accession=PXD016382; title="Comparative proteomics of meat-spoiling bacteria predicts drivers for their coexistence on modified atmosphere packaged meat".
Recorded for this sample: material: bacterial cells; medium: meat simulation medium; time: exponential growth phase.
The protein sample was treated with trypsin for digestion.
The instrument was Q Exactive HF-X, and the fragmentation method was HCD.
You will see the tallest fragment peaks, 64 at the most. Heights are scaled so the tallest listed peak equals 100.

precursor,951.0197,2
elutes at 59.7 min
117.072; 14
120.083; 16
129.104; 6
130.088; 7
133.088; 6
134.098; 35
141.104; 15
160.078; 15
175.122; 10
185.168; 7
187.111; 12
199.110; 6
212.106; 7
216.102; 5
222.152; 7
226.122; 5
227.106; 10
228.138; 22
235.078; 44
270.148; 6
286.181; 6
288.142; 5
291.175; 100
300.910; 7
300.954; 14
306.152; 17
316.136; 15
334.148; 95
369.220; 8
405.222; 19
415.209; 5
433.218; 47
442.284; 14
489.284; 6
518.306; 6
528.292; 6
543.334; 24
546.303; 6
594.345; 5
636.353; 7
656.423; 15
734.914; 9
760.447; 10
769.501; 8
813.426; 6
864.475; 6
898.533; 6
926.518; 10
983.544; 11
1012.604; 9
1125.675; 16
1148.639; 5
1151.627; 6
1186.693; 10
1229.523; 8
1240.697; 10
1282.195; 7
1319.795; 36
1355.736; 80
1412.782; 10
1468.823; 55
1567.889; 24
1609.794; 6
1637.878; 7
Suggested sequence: M[Oxidation]SVVIN[Deamidated]DLNEIITGPLR (prob. 99%)
Calculated mass: 1899.9976 Da; Bond coverage: 11 of 16; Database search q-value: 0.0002; Protein: UPF0342 protein BTBSAS_90085 (yheA, A0A1D2L2L8); Protein's organism: Brochothrix thermosphacta; Observed mass: 1900.025 Da; Residues the ladder does not order: M1-S2, L8-E10, G14-L16
Assigned peaks: b3+ 334.148, y12+ 1355.736, y13+ 1468.823, b4+ 433.218, b2+ 235.078, y14+ 1567.889, y5+ 543.334, int. LN 228.138, a4+ 405.222, a3+ 306.152, y10+ 1125.675, b3-H2O+ 316.136, y6+ 656.423, y4+ 442.284, int. SV 187.111, y11+ 1240.697, y1+ 175.122, y13++ 734.914, y7+ 769.501, b4-CH4SO+ 369.220, b5-H2O+ 528.292, b5+ 546.303, b3-CH4SO+ 270.148, a5+ 518.306, int. SVV 286.181, b4-H2O+ 415.209